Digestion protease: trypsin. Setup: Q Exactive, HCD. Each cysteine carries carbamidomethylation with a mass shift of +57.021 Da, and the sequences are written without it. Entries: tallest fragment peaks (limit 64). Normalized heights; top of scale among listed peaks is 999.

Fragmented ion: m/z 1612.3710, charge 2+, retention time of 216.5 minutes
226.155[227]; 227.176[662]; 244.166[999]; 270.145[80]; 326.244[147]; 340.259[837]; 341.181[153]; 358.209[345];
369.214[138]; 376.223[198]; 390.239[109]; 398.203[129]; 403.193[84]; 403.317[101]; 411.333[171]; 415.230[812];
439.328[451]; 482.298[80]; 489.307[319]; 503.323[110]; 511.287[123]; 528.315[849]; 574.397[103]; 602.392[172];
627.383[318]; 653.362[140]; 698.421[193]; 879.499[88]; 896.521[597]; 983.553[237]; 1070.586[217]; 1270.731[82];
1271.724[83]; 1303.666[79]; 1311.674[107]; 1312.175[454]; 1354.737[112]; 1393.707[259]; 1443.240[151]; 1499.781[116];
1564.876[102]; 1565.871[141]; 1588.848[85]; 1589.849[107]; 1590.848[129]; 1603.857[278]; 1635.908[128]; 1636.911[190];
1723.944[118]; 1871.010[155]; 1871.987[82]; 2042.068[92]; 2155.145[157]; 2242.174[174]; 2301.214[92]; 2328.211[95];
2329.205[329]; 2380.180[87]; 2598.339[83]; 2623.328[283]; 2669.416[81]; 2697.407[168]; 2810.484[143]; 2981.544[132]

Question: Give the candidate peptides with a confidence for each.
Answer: LLIVYPWTQRFFASFGNLSSPTAVLGNPK
Reliability: 99%
Other contenders: none

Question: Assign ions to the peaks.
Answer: 226.155 -> y2-H2O | 227.176 -> b2 | 244.166 -> y2 | 270.145 -> int(PTA) | 326.244 -> int(LIV) | 340.259 -> b3 | 341.181 -> y3-NH3 | 358.209 -> y3 | 369.214 -> int(PTAV) | 376.223 -> int(IVY) | 398.203 -> y4-NH3 | 411.333 -> a4 | 415.230 -> y4 | 439.328 -> b4 | 482.298 -> int(PTAVL) | 489.307 -> int(LIVY) | 511.287 -> y5-NH3 | 528.315 -> y5 | 574.397 -> a5 | 602.392 -> b5 | 627.383 -> y6 | 698.421 -> y7 | 879.499 -> y9-NH3 | 896.521 -> y9 | 983.553 -> y10 | 1070.586 -> y11 | 1270.731 -> b10 | 1271.724 -> b10 isotope | 1311.674 -> y24++ | 1354.737 -> y14 | 1564.876 -> b12 | 1565.871 -> b12 isotope | 1588.848 -> y16 | 1589.849 -> y16 isotope | 1590.848 -> y16 2nd isotope | 1603.857 -> parent-NH3++ | 1635.908 -> b13 | 1636.911 -> b13 isotope | 2328.211 -> b20